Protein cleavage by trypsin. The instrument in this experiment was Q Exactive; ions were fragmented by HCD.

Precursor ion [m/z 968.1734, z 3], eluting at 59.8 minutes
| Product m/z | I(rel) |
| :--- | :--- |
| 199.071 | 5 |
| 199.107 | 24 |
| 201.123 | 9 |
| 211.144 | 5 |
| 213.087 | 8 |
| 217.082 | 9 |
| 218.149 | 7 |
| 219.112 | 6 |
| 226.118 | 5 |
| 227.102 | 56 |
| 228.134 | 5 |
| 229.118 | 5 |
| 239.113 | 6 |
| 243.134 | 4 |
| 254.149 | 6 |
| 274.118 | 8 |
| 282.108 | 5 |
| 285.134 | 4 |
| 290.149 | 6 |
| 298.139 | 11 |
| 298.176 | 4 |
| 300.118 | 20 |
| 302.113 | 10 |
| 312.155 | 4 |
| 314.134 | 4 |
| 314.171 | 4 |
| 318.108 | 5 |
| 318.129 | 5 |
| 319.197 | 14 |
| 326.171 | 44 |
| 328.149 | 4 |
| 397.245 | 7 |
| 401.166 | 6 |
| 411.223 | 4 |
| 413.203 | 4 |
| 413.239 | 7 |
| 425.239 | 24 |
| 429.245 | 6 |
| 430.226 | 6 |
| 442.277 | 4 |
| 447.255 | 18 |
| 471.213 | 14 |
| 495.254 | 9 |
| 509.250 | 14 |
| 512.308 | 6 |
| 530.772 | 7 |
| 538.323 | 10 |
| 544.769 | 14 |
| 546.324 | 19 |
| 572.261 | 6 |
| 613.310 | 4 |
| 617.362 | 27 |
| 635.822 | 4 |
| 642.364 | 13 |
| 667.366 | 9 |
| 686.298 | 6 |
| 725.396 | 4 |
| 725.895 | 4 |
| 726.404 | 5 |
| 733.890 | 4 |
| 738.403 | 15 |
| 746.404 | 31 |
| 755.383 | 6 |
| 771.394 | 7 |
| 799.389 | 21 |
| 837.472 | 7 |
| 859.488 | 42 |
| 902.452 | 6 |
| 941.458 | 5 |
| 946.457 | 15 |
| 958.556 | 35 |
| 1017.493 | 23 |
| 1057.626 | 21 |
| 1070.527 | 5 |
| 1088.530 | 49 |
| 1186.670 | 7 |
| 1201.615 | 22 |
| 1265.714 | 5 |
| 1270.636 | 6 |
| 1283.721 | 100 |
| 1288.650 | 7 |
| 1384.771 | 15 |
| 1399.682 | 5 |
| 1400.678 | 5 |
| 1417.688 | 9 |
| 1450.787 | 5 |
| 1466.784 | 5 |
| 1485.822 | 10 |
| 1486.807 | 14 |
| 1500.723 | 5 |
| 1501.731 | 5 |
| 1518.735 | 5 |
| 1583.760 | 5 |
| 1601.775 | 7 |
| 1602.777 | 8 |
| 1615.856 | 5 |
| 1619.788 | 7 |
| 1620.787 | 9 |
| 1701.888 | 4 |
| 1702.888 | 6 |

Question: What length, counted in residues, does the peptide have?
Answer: The peptide is 27 residues long.

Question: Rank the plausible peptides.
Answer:
- WFHTGGIFAALSETTPEVVIEAVQTAK 99%

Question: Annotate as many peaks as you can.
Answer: 199.071 [int. SE-H2O]; 199.107 [int. TP]; 201.123 [y2-NH3]; 217.082 [int. SE]; 218.149 [y2]; 219.112 [int. FA]; 227.102 [b3-H2O^2]; 228.134 [int. VQ]; 229.118 [int. EV]; 239.113 [int. HT]; 243.134 [int. IE]; 285.134 [int. FH]; 290.149 [int. FAA]; 300.118 [int. SET-H2O]; 314.171 [int. IEA]; 318.129 [int. SET]; 319.197 [y3]; 326.171 [int. PEV]; 328.149 [int. TPE]; 413.239 [int. VIEA]; 425.239 [int. PEVV]; 429.245 [y4-H2O]; 430.226 [y4-NH3]; 447.255 [y4]; 471.213 [b3]; 509.250 [b9^2]; 538.323 [int. PEVVI]; 544.769 [b10^2]; 546.324 [y5]; 572.261 [b4]; 617.362 [y6]; 635.822 [b12-H2O^2]; 642.364 [y12^2]; 667.366 [int. PEVVIE]; 686.298 [b6]; 746.404 [y7]; 771.394 [a7]; 799.389 [b7]; 859.488 [y8]; 946.457 [b8]; 958.556 [y9]; 1017.493 [b9]; 1057.626 [y10]; 1070.527 [b10-H2O]; 1088.530 [b10]; 1186.670 [y11]; 1201.615 [b11]; 1265.714 [y12-H2O]; 1270.636 [b12-H2O]; 1283.721 [y12]; 1288.650 [b12]; 1384.771 [y13]; 1399.682 [b13-H2O]; 1400.678 [b13-H2O M+1]; 1417.688 [b13]; 1485.822 [y14]; 1500.723 [b14-H2O]; 1501.731 [b14-H2O M+1]; 1518.735 [b14]; 1601.775 [b15-H2O]; 1602.777 [b15-H2O M+1]; 1619.788 [b15]; 1620.787 [b15 M+1]; 1701.888 [y16]; 1702.888 [y16 M+1]

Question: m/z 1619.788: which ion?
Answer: You are looking at b15 at m/z 1619.788, which corresponds to the first 15 residues (WFHTGGIFAALSETT), charge 1+.

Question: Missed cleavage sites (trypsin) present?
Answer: None present.

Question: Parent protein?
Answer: PfkB domain protein (Cst_c08190, L7VMX6, Thermoclostridium stercorarium), residues 151 to 177.

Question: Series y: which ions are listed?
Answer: y2, y3, y4, y5, y6, y7, y8, y9, y10, y11, y12, y13, y14 and y16.